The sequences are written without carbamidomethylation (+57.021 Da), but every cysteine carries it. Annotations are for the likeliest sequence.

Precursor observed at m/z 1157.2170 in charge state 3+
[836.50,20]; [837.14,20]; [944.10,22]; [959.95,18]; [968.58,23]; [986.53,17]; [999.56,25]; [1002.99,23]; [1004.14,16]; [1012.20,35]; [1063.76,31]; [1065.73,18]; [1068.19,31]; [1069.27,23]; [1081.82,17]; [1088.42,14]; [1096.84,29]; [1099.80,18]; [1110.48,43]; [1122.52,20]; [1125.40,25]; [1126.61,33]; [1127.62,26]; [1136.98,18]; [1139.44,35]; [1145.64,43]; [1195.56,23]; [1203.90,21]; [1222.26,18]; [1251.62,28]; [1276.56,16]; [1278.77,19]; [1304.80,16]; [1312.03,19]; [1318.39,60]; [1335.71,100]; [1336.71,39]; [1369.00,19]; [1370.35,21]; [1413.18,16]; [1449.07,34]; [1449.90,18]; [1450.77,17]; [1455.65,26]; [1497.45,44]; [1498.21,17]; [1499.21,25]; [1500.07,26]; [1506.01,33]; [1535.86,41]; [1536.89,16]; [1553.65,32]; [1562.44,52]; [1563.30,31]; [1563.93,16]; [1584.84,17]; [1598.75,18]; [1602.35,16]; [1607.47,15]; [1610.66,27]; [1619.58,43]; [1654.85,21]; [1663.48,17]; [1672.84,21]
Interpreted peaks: nothing assigned
First choice: unassigned
Neutral mass: 3468.629 Da

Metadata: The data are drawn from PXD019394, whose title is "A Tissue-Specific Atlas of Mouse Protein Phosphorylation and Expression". Source species: Mus musculus. The sample: run type: fraction series; material: brain; extract: whole proteome, in-gel tryptic digest; fraction: 8. Proteolysis was carried out with trypsin. Fragmentation was carried out by CID, with LTQ Orbitrap as the instrument. Fragment tolerance: 0.5 m/z.